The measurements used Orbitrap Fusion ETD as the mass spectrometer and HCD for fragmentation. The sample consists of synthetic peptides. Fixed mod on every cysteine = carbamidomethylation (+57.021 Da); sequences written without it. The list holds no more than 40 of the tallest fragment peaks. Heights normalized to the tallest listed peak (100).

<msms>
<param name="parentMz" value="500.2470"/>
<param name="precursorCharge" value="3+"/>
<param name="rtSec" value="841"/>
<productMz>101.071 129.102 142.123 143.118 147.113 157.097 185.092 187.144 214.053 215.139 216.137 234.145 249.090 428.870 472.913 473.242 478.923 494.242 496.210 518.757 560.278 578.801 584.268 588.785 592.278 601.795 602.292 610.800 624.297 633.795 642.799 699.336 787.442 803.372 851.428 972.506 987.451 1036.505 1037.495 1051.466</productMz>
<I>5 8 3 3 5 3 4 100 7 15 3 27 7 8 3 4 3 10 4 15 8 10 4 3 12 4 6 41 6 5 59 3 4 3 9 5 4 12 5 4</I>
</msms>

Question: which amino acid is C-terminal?
K, lysine.

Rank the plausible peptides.
1. TITM[Oxidation]GQGGIKM[Oxidation]DSK, probability 0.99

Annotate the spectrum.
  101.071 imm. Q
  129.102 y1-H2O
  147.113 y1
  187.144 a2
  215.139 b2
  216.137 y2-H2O
  234.145 y2
  249.090 internal TM[Oxidation]
  428.870 y12(3+)
  494.242 precursor-H2O(3+)
  496.210 y4
  518.757 y10(2+)
  560.278 y11-CH4SO(2+)
  592.278 y11(2+)
  610.800 y12-CH4SO(2+)
  624.297 y5
  633.795 y12-H2O(2+)
  642.799 y12(2+)
  699.336 y13(2+)
  851.428 y8
  972.506 y10-CH4SO
  1036.505 y10
  1037.495 y10+i